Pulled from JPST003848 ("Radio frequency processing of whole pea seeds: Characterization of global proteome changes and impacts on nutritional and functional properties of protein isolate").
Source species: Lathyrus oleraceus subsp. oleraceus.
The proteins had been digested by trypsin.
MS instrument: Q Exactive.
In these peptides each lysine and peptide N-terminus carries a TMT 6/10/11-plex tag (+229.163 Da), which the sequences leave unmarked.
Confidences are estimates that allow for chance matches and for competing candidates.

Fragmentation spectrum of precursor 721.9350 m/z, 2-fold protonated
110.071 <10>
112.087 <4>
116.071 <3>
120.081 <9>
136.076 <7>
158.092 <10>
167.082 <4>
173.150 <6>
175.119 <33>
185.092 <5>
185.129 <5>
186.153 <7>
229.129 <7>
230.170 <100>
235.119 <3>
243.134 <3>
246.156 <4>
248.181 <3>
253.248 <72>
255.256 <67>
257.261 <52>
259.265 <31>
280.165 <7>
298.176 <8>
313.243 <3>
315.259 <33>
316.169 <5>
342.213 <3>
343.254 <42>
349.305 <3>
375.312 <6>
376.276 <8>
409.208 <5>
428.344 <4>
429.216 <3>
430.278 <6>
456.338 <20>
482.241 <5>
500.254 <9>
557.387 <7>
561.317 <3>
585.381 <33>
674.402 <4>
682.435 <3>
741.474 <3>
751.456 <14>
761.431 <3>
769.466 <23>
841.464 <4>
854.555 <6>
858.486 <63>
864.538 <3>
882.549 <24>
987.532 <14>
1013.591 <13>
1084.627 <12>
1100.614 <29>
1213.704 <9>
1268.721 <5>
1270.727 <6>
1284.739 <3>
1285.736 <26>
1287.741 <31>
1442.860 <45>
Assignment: IIEPSLMALAR [0.99]
Modifications: only the fixed ones; Formula: C62[13C]4H116N15[15N]O17S; Calculated mass: 1441.8530 Da; Cleavage: one end was not made by the enzyme; Order not fixed by the main ion series: none
Interpreted peaks: imm(R-NH3) = 112.087, y1-NH3 = 158.092, PS-H2O internal = 167.082, y1 = 175.119, PS internal = 185.092, AL internal = 185.129, y2-NH3 = 229.129, whole tag = 230.170, IE internal = 243.134, y2 = 246.156, PSL-H2O internal = 280.165, PSL internal = 298.176, a1 = 315.259, LMA internal = 316.169, y3-NH3 = 342.213, b1 = 343.254, a2 = 428.344, PSLM internal = 429.216, y4 = 430.278, b2 = 456.338, PSLMA internal = 500.254, a3 = 557.387, y5 = 561.317, b3 = 585.381, y6 = 674.402, b4 = 682.435, a5 = 741.474, b5-H2O = 751.456, y7 = 761.431, b5 = 769.466, y8-NH3 = 841.464, a6 = 854.555, y8 = 858.486, b6-H2O = 864.538, b6 = 882.549, y9 = 987.532, b7 = 1013.591, b8 = 1084.627, y10 = 1100.614, precursor = 1442.860